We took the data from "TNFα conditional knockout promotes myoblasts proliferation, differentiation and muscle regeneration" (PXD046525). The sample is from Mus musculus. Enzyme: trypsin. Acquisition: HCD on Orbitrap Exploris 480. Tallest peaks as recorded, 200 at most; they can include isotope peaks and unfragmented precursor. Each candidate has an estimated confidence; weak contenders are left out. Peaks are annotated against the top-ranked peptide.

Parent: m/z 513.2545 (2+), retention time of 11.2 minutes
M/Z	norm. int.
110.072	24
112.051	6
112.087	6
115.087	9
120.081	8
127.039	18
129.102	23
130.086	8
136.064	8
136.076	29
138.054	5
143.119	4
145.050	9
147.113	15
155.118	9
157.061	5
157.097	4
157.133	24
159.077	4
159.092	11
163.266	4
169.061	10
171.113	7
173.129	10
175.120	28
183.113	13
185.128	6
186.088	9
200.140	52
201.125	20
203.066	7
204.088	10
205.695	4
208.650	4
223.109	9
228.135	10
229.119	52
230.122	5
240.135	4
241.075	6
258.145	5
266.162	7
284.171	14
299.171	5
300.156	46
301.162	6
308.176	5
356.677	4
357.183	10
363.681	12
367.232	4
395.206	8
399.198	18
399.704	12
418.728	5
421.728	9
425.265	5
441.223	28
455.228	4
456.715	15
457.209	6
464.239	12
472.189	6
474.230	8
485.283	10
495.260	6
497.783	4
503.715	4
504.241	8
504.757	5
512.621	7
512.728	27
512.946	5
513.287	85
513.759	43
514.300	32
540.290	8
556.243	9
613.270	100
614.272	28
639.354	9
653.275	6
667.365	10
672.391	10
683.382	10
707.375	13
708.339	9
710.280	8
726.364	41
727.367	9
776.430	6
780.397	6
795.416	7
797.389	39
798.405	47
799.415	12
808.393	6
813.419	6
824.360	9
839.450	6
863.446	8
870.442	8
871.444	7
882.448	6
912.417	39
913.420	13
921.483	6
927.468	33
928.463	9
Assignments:
175.120,y1
441.223,y3
556.243,y4
613.270,y5
726.364,y6
363.681,y6++
797.389,y7
399.198,y7++
912.417,y8
456.715,y8++
229.119,b2
300.156,b3
708.339,y6-H2O
201.125,a2
110.072,imm(H)
112.087,imm(R-NH3)
230.122,b2 M+1
301.162,b3 M+1
399.704,y7++ M+1
614.272,y5 M+1
727.367,y6 M+1
913.420,y8 M+1
Likeliest peptide: LDAIGDHER
How sure: 0.99
Next best: none
Chemical formula: C42H68N14O16; Error: +0.7 ppm; Explained intensity: 36%; Backbone bonds with an ion: 7 of 8; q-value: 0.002; Protein's organism: Mus musculus; Observed mass: 1024.494 Da; Residues whose order the peaks leave open: H7-E8